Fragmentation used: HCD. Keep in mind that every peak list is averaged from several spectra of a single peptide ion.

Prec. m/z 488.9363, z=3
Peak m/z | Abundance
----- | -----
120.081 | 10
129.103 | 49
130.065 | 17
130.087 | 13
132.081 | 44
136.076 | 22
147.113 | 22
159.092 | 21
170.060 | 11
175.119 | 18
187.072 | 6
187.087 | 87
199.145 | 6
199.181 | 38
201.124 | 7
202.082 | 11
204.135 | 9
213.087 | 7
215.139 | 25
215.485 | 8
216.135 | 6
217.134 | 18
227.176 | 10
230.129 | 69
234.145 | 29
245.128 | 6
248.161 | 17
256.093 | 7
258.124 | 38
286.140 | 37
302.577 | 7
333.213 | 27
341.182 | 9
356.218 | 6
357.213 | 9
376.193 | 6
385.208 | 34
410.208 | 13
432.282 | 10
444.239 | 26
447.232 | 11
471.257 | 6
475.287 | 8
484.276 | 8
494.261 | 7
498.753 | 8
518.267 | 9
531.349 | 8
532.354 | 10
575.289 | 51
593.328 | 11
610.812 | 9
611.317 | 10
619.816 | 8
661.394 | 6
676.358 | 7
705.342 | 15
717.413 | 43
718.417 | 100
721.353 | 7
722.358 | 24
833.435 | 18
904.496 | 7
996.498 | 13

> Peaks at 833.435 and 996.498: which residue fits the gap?
Between the peaks lies a gap of 163.063, matching tyrosine (Y), for which the residue mass is 163.063.

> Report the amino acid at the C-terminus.
Lysine (K).

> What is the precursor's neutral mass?
1463.787 Da, where the mass equals 3 times (m/z − 1.00728).

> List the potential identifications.
IIELYKDDAGVTK 0.99

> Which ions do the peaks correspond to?
129.103 (y1-H2O+), 199.181 (a2+), 147.113 (y1+), 136.076 (immonium Y), 833.435 (y8+), 248.161 (y2+), 705.342 (y7+), 130.087 (y1-NH3+), 996.498 (y9+), 611.317 (y11-H2O++ 13C), 227.176 (b2+), 610.812 (y11-H2O++), 498.753 (y9++), 619.816 (y11++), 475.287 (y5+), 676.358 (y12++), 356.218 (b3+)

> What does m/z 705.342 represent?
Ion y7+ is the peak at m/z 705.342: the last 7 residues (DDAGVTK), charge 1+.